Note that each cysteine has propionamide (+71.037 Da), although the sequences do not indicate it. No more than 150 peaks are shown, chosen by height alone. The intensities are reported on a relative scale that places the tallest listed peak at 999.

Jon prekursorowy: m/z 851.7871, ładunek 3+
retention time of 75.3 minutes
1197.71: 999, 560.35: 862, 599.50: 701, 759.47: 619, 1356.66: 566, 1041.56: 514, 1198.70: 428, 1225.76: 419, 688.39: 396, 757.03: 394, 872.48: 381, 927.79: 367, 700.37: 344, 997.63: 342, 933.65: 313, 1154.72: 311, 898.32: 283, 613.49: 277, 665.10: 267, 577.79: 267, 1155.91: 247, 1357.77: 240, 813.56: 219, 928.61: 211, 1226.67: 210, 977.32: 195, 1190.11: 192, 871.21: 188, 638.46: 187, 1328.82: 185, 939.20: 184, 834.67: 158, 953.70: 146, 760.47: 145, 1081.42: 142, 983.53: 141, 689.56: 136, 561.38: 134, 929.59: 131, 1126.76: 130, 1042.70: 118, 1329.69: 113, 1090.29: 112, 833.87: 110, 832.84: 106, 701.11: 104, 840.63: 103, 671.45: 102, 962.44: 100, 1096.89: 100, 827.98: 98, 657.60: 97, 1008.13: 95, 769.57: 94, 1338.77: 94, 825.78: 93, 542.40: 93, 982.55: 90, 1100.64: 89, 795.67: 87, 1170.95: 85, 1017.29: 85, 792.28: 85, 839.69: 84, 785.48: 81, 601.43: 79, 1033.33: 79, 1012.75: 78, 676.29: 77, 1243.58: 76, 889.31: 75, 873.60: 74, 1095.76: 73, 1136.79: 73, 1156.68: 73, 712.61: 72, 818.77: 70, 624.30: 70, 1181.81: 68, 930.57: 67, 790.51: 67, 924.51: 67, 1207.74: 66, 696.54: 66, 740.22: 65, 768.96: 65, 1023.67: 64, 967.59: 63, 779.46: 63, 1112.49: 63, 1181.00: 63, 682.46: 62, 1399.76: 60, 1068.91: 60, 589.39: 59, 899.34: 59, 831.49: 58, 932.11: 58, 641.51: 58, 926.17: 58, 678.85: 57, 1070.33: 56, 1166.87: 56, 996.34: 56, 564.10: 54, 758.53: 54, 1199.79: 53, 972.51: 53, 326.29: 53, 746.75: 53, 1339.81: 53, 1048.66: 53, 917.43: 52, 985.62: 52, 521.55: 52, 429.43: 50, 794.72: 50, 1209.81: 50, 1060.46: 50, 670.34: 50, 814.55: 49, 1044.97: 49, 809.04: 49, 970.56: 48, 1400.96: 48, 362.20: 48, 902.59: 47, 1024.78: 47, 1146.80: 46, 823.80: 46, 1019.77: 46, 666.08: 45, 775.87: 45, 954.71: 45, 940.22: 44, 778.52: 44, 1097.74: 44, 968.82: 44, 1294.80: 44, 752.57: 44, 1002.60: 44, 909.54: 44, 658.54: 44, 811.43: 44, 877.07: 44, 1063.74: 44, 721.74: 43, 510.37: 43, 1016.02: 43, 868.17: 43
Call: IESEAAVLDIIAMPDILAQPTSQK
Conf.: high, 99%
Chemical formula: C112H189N27O38S
Theoretical neutral mass: 2552.3408 Da
Matched intensity: 59%
Bonds covered: 14 of 23
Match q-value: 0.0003
Neutral mass: 2552.339 Da
Order not shown by the fragments: I1-A6, D9-I10, P20-T21, S22-K24
Marked peaks: 362.20 = y3 | 560.35 = y5 | 688.39 = y6 | 759.47 = y7 | 872.48 = y8 | 985.62 = y9 | 1100.64 = y10 | 1197.71 = y11 | 599.50 = y11 2+ | 1328.82 = y12 | 665.10 = y12 2+ | 1399.76 = y13 | 757.03 = y14 2+ | 871.21 = y16 2+ | 927.79 = y17 2+ | 977.32 = y18 2+ | 601.43 = b6 | 700.37 = b7 | 1041.56 = b10 | 1154.72 = b11 | 1225.76 = b12 | 613.49 = b12 2+ | 1356.66 = b13 | 898.32 = b17 2+ | 933.65 = b18 2+ | 997.63 = b19 2+ | 1096.89 = b21 2+ | 967.59 = y9-H2O | 1338.77 = b13-H2O | 813.56 = b8 or y15 2+ | 561.38 = y5 13C | 689.56 = y6 13C | 760.47 = y7 13C | 873.60 = y8 13C | 1042.70 = b10 13C | 1155.91 = b11 13C | 1198.70 = y11 13C | 1226.67 = b12 13C | 1329.69 = y12 13C | 1339.81 = b13-H2O 13C | 1357.77 = b13 13C | 1400.96 = y13 13C

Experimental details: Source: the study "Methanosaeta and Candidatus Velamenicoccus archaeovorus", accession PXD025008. Recorded for this sample: run type: fraction series; organism: Methanosaeta and Candidatus Velamenicoccus archaeovorus (enrichment culture); material: cells; medium: methanogenic medium with limonene as carbon source; fraction: gel slice 02. Cleavage enzyme: trypsin. The mass spectrometer used was LTQ Orbitrap Velos, with CID as the fragmentation method. Fragment tolerance: 0.5 m/z.